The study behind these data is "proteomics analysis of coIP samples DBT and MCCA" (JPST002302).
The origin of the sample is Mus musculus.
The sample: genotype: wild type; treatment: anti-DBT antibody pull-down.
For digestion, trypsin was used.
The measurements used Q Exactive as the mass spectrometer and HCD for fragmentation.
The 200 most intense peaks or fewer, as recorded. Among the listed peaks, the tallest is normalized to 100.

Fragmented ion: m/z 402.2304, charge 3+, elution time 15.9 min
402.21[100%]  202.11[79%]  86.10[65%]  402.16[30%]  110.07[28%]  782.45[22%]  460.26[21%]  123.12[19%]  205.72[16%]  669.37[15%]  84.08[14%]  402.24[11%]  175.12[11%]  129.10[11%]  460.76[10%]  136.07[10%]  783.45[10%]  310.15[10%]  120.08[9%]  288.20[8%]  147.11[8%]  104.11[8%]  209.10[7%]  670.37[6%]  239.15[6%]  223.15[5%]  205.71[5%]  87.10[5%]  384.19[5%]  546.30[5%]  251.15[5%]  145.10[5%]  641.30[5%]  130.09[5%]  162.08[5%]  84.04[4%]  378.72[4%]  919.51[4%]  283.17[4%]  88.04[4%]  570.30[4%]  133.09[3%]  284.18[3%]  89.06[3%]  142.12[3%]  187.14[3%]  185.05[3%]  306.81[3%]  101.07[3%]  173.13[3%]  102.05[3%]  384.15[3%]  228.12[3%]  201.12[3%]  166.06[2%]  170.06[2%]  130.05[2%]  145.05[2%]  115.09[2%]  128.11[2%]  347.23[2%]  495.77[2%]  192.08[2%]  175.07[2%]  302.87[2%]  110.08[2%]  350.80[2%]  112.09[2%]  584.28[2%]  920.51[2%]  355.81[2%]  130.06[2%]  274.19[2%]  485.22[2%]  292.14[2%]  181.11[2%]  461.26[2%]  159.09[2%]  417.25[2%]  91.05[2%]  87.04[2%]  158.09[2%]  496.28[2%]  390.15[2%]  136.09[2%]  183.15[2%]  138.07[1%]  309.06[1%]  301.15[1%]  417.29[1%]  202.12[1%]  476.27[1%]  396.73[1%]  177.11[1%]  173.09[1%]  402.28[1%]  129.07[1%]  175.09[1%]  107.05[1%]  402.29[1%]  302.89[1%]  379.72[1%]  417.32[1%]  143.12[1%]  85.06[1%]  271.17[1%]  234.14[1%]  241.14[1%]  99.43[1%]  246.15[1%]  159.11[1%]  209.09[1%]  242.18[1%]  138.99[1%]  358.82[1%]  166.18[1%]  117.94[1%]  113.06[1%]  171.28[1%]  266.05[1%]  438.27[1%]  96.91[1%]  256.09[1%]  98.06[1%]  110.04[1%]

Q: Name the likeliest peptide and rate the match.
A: ITAHLVH(ox)ELR
Estimated confidence: 90%

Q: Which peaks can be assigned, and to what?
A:
175.12 → y1
288.20 → y2
417.25 → y3
570.30 → y4
669.37 → y5
782.45 → y6
919.51 → y7
460.26 → y7++
495.77 → y8++
546.30 → y9++
158.09 → y1-NH3
271.17 → y2-NH3
187.14 → a2
292.14 → int TAH-H2O
310.15 → int TAH
84.04 → imm. E-H2O
86.10 → imm. L/I
102.05 → imm. E
110.07 → imm. H
112.09 → imm. R-NH3
87.10 → imm. L/I 13C
460.76 → y7++ 13C
461.26 → y7++ 13C2
496.28 → y8++ 13C
670.37 → y5 13C
783.45 → y6 13C
920.51 → y7 13C

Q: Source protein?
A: 3-ketoacyl-CoA thiolase, mitochondrial (Acaa2, Q8BWT1), residues 361 to 370.

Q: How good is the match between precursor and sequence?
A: Referenced to the computed m/z of 402.2314, the error is -2.5 ppm.

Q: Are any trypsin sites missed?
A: It has none.